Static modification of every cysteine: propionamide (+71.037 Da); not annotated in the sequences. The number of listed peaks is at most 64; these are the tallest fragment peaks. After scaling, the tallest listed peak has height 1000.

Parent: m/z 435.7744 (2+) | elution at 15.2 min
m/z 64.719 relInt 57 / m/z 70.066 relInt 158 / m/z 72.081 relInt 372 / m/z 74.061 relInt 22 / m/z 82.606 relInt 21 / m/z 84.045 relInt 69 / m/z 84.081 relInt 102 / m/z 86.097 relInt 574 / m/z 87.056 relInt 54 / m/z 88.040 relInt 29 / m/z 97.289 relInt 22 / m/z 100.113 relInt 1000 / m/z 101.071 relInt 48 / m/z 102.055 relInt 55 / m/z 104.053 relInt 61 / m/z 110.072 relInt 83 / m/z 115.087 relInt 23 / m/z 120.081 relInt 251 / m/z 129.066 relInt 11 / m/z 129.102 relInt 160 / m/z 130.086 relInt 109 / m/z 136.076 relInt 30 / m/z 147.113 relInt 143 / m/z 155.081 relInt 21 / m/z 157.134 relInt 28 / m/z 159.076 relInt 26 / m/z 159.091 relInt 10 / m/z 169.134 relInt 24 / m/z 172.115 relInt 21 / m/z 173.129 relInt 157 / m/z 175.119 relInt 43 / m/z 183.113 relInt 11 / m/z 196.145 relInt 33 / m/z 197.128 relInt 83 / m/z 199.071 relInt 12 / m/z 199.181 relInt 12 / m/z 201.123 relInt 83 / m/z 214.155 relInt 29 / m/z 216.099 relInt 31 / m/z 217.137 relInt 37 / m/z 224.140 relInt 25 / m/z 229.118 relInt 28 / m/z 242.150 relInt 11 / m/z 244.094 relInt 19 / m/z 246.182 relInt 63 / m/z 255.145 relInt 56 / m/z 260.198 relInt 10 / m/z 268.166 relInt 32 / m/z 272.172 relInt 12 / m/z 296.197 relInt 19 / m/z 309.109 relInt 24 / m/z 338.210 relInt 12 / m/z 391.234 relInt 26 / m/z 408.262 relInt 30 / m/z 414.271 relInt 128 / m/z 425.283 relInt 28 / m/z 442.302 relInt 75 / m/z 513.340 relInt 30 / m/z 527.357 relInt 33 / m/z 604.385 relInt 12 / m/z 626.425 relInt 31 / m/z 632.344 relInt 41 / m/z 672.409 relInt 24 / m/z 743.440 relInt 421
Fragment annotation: -
Match: no confident match
Measured neutral mass: 869.534 Da

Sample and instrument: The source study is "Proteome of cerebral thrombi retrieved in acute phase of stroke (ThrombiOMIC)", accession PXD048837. The material is from Homo sapiens. The sample: material: cerebral thrombus; clinical group: acute ischemic stroke with large vessel occlusion; treatment: mechanical thrombectomy; extract: gel portion 130-40 kDa, in-gel tryptic digest. The proteins were cleaved with trypsin. Fragmentation was carried out by HCD, with Q Exactive as the instrument.